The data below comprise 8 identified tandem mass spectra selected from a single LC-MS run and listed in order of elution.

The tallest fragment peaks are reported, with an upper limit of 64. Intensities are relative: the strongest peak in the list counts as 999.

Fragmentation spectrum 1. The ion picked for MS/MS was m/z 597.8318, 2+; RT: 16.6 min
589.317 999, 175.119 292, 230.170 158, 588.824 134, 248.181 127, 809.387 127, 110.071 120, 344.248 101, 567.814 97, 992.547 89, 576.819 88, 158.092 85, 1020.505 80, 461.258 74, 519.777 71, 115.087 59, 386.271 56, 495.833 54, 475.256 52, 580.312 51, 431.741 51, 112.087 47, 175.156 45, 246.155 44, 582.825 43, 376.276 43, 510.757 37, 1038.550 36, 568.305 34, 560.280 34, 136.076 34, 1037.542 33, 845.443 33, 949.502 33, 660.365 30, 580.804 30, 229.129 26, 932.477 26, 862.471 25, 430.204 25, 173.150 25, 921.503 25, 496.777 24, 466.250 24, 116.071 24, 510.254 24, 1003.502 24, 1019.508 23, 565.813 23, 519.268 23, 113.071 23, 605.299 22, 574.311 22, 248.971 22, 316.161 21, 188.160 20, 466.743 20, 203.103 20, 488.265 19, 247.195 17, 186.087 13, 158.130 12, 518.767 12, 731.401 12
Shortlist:
1) [TMT6plex]-RGFSANSAR: 95%
Precursor mass error: +1.9 ppm
What each peak is: 589.317 parent-NH3^2, 175.119 y1, 230.170 intact tag, 588.824 parent-H2O^2, 809.387 y8, 158.092 y1-NH3, 386.271 b1, 475.256 b7^2, 431.741 b6^2, 112.087 Imm-R-NH3, 246.155 y2, 845.443 b6-NH3, 949.502 b7, 660.365 b4-NH3, 229.129 y2-NH3, 932.477 b7-NH3, 862.471 b6, 430.204 y4-NH3, 921.503 a7, 466.250 b7-H2O^2, 605.299 y6, 316.161 y3-NH3, 466.743 b7-NH3^2, 186.087 internal AN, 731.401 b5-NH3

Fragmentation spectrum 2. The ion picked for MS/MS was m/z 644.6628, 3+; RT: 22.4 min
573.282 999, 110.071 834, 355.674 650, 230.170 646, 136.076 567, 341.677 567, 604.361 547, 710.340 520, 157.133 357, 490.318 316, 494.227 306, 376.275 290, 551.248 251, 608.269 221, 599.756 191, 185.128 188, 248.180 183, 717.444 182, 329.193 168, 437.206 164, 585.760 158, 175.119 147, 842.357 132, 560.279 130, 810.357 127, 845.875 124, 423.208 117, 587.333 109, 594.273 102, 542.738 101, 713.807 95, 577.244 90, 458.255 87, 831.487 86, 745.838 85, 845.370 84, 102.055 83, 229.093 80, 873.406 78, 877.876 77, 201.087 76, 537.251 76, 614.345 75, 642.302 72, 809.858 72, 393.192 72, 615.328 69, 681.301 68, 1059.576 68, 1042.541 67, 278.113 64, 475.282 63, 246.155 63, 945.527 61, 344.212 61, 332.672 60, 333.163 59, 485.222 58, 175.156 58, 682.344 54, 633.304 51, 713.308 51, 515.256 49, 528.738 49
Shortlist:
1) [TMT6plex]-NNDHYNNNLNNK[TMT6plex]: 99%
Precursor mass error: +0.7 ppm; Source protein: acetate--CoA ligase (PF3D7_0627800, C6KTB4); Position in protein: 348-359
What each peak is: 573.282 b3, 110.071 Imm-H, 355.674 b4^2, 230.170 intact tag, 136.076 Imm-Y, 604.361 y3, 710.340 b4, 490.318 y2, 494.227 b6^2, 376.275 y1, 551.248 b7^2, 608.269 b8^2, 599.756 b8-NH3^2, 717.444 y4, 437.206 b5^2, 587.333 y3-NH3, 542.738 b7-NH3^2, 458.255 b2, 831.487 y5, 229.093 internal NN, 873.406 b5, 1059.576 y7, 1042.541 y7-NH3, 278.113 internal YN, 945.527 y6, 344.212 b1, 485.222 b6-H2O^2, 682.344 a4

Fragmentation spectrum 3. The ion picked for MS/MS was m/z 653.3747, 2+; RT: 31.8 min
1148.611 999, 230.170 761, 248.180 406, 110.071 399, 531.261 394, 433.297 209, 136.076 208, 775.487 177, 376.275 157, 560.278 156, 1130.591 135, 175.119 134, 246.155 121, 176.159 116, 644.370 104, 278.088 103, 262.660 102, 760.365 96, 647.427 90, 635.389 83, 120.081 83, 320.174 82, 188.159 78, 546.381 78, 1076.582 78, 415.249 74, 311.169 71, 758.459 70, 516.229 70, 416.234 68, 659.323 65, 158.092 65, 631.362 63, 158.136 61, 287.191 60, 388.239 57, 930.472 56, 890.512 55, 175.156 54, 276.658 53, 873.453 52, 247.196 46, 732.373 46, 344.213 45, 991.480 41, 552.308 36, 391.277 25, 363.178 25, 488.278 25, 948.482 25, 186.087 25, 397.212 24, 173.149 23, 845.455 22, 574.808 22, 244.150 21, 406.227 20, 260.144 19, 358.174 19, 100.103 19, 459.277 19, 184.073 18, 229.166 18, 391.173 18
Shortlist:
1) [TMT6plex]-GEDQTLGK[TMT6plex]: 99%
Precursor mass error: +0.5 ppm
What each peak is: 230.170 intact tag, 531.261 b3, 433.297 y2, 775.487 y5, 376.275 y1, 644.370 parent-H2O^2, 760.365 b5, 647.427 y4, 546.381 y3, 758.459 y5-NH3, 416.234 b2, 659.323 b4, 287.191 b1, 388.239 a2, 930.472 b7, 890.512 y6, 873.453 b6, 732.373 a5, 845.455 a6

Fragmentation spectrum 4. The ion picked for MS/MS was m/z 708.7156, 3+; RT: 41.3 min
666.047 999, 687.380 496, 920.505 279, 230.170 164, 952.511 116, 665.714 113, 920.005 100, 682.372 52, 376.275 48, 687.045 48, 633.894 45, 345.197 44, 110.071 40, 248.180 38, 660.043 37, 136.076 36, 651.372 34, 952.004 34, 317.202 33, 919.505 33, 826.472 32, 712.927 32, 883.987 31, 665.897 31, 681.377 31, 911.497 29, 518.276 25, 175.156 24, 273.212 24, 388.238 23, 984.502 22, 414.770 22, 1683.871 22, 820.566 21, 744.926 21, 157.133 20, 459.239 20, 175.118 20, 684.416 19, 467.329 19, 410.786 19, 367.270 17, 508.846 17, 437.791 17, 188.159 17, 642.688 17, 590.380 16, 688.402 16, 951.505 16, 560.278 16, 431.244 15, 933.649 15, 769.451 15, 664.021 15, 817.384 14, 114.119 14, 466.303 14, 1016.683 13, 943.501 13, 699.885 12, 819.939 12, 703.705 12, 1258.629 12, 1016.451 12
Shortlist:
1) [TMT6plex]-DNSM[Oxidation]TSYM[Oxidation]LSK[TMT6plex]K[TMT6plex]: 90%
Precursor mass error: +1.8 ppm
What each peak is: 687.380 parent-CH4SO^3, 230.170 intact tag, 376.275 y1, 633.894 y7-CH4SO^2, 345.197 b1, 136.076 Imm-Y, 317.202 a1, 665.897 y7^2, 518.276 a3, 820.566 y3, 459.239 b2, 467.329 y4^2, 410.786 y3^2, 367.270 y2^2, 431.244 a2, 933.649 y4, 817.384 b6-CH4SO, 1016.683 y5-CH4SO

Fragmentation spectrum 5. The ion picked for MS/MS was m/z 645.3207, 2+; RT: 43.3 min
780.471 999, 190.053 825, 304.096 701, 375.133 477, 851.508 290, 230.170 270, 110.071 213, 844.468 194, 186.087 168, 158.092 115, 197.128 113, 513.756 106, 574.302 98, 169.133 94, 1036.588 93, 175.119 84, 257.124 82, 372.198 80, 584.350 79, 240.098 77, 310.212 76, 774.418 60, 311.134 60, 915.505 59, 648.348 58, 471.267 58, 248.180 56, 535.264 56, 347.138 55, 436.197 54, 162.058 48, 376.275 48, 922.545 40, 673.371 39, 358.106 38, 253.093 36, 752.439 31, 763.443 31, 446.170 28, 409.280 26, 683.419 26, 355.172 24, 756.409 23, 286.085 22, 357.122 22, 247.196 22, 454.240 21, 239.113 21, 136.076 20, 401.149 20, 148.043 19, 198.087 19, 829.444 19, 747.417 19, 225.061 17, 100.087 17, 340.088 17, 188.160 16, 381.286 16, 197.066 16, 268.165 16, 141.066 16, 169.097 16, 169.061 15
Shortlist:
1) [Acetyl]-M[Oxidation]NAAPVIVGGM[Oxidation]R: 99%
Precursor mass error: +0.1 ppm; Source protein: Protein transport protein Sec61 subunit beta (PF3D7_0821800, C0H4W6); Position in protein: 1-12
What each peak is: 780.471 y8-CH4SO, 190.053 b1, 304.096 b2, 375.133 b3, 851.508 y9-CH4SO, 844.468 y8, 186.087 internal NA, 158.092 y1-NH3, 197.128 internal PV, 169.133 internal PV-CO, 1036.588 y11-CH4SO, 175.119 y1, 257.124 internal NAA, 372.198 y4-CH4SO, 584.350 y6-CH4SO, 240.098 b2-CH4SO, 310.212 internal PVI, 311.134 b3-CH4SO, 915.505 y9, 648.348 y6, 471.267 y5-CH4SO, 535.264 y5, 347.138 a3, 436.197 y4, 162.058 a1, 922.545 y10-CH4SO, 358.106 b3-NH3, 446.170 b4, 409.280 internal PVIV, 683.419 y7-CH4SO, 286.085 b2-H2O, 357.122 b3-H2O, 747.417 y7, 268.165 internal APV, 169.097 internal AP

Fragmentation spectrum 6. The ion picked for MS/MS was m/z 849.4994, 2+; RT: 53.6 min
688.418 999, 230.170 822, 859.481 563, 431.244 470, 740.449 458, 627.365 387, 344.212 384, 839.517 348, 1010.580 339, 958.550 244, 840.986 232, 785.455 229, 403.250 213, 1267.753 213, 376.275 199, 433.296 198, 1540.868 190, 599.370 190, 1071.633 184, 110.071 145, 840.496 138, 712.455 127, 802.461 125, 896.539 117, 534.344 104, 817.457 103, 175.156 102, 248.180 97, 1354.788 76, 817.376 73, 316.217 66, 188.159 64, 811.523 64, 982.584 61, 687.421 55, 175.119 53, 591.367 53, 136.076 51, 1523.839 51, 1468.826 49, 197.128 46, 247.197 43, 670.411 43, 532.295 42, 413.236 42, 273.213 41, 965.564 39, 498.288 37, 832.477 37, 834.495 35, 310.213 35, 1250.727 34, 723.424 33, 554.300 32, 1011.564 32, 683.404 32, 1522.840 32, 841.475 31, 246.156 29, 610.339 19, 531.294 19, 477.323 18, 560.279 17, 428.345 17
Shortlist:
1) [TMT6plex]-NSPVLVGNPGTGK[TMT6plex]: 99%
Precursor mass error: -2.1 ppm; Source protein: Heat shock protein 101 (PF3D7_1116800, Q8IIJ8); Position in protein: 229-241
What each peak is: 688.418 y5, 230.170 intact tag, 859.481 y7, 431.244 b2, 740.449 b5, 627.365 b4, 344.212 b1, 839.517 b6, 1010.580 b8, 958.550 y8, 840.986 parent-NH3^2, 403.250 a2, 1267.753 y11, 376.275 y1, 433.296 y2, 599.370 a4, 1071.633 y9, 840.496 parent-H2O^2, 712.455 a5, 802.461 y6, 896.539 b7, 534.344 y3, 1354.788 y12, 316.217 a1, 811.523 a6, 982.584 a8, 591.367 y4, 197.128 internal PV, 670.411 y5-H2O, 413.236 b2-H2O, 310.213 internal PVL, 1250.727 y11-NH3, 723.424 b5-NH3, 841.475 y7-H2O, 610.339 b4-NH3

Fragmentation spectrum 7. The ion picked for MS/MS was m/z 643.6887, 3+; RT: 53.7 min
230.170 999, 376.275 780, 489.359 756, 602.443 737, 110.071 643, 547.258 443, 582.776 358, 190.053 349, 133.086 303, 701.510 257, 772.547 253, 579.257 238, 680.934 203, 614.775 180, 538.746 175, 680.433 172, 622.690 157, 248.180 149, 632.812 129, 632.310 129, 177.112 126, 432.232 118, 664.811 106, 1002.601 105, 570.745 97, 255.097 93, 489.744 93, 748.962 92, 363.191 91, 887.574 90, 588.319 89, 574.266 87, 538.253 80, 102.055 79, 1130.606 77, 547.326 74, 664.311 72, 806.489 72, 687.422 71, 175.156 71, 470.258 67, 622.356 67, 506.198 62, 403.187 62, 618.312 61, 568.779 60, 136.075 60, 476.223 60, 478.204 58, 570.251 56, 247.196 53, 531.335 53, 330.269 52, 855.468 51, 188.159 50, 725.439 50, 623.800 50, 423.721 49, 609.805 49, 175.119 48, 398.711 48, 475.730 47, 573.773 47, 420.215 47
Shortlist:
1) [Acetyl]-M[Oxidation]ENHK[TMT6plex]DDAVLLK[TMT6plex]: 99%
Precursor mass error: -0.0 ppm; Source protein: Pyridoxal 5'-phosphate synthase subunit Pdx1 (pdx1, C6KT50); Position in protein: 1-12
What each peak is: 230.170 intact tag, 376.275 y1, 489.359 y2, 602.443 y3, 110.071 Imm-H, 190.053 b1, 701.510 y4, 772.547 y5, 579.257 b7^2, 680.934 y8^2 iso1, 614.775 b8^2, 680.433 y8^2, 664.811 b9^2 iso1, 1002.601 y7, 570.745 b7-NH3^2, 255.097 b2-CH4SO, 748.962 y9^2, 887.574 y6, 588.319 internal K[TMT6plex]DD, 102.055 Imm-E, 664.311 b9^2, 622.356 parent-CH4SO^3, 506.198 b4-CH4SO, 570.251 b7-H2O^2

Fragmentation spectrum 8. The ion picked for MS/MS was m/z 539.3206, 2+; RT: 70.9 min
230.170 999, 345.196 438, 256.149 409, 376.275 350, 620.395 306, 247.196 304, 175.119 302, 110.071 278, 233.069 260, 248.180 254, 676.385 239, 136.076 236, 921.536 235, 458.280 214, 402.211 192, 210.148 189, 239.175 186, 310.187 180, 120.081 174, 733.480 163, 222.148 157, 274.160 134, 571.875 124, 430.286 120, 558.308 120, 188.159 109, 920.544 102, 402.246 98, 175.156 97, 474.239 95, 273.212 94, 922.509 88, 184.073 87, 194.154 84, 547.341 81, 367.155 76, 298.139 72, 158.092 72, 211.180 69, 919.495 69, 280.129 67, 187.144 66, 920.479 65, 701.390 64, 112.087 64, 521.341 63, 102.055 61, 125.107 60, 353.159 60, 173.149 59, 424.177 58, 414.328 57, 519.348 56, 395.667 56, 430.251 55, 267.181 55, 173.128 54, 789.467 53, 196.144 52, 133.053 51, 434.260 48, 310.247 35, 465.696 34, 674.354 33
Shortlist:
1) [TMT6plex]-FGIELNR: 90%
Precursor mass error: +7.9 ppm; Source protein: coproporphyrinogen oxidase (HemF, A8CBI0); Position in protein: 385-391
What each peak is: 230.170 intact tag, 175.119 y1, 676.385 b4, 120.081 Imm-F, 402.246 y3, 547.341 b3, 158.092 y1-NH3, 701.390 y6, 112.087 Imm-R-NH3, 102.055 Imm-E, 519.348 a3, 789.467 b5, 434.260 b2

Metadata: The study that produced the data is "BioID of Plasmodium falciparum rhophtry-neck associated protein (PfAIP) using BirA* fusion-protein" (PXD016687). Origin (species): Plasmodium falciparum. Conditions of this sample: material: schizont-infected erythrocytes; genotype: PfAIP-2xFKBP-GFP with mCherry-FRB-BirA* ligase; extract: streptavidin enrichment of biotinylated proteins; method: TMT labelling, nanoLC-MS/MS Q Exactive Plus, positive DDA; mixed samples: rapalog-treated and untreated. Protease for the digest: trypsin.